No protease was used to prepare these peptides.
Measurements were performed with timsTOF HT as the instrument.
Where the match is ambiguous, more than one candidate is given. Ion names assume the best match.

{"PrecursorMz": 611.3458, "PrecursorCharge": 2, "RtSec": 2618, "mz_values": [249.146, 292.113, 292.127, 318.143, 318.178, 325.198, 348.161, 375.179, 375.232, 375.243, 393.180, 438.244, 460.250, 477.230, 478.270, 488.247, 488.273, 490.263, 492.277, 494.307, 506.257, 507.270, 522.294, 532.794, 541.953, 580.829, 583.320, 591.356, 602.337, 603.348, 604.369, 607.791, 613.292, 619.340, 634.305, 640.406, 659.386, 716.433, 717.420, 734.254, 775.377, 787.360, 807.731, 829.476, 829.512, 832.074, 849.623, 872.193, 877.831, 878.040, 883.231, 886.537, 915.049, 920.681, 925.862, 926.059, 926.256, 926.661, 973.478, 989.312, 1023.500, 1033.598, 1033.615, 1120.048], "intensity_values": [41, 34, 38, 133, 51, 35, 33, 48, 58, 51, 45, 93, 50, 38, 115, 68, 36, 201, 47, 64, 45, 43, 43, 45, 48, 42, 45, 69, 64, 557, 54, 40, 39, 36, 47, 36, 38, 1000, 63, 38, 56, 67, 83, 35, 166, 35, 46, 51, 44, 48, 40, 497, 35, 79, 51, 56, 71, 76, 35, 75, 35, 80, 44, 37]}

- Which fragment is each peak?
  - y3 +LSR, 375.232
- y4 +D, 490.263
- y5 +L, 603.348
- y6 +L, 716.433
- y7 +I, 829.512
- y8 +G, 886.537
- y9 +F, 1033.598
- b4, 393.180
- b5 +I, 506.257
- b6 +L, 619.340
- b3-H2O, 318.143
- b5-H2O, 488.247
- prec-H2O++, 602.337
- int. SFG, 292.127

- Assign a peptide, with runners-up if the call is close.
  TSFGILLDLSR 99%